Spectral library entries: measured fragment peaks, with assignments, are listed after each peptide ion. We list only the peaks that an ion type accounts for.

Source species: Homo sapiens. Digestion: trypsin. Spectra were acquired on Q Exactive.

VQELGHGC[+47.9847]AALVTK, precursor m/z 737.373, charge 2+
347.229(999) = y3,248.160(902) = y2,
460.312(595) = y4,531.350(497) = y5,
1014.433(340) = b10,943.392(315) = b9,
602.388(303) = y6,147.113(230) = y1,
721.366(199) = b7,228.134(182) = b2,
357.178(174) = b3,1127.506(166) = b11,
230.150(147) = y2-H2O,1004.478(103) = y10,
664.343(81) = b6,211.108(78) = b2-NH3,
200.140(53) = a2,753.378(45) = y7
Certainty: 0.90

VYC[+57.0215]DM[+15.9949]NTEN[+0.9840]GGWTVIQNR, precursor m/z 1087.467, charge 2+
1145.572(999) = y10,530.304(763) = y4,
1274.611(643) = y11,417.218(577) = y3,
1030.541(480) = y9,730.419(397) = y6,
629.370(285) = y5,973.518(229) = y8,
289.161(166) = y2,1375.664(117) = y12,
235.143(58) = a2,263.138(52) = b2,
175.119(52) = y1,276.064(50) = int. C[+57.0215]D,
423.097(37) = int. C[+57.0215]DM[+15.9949],400.190(35) = y3-NH3,
1489.683(34) = y13,439.131(22) = int. YC[+57.0215]D
Certainty: 0.99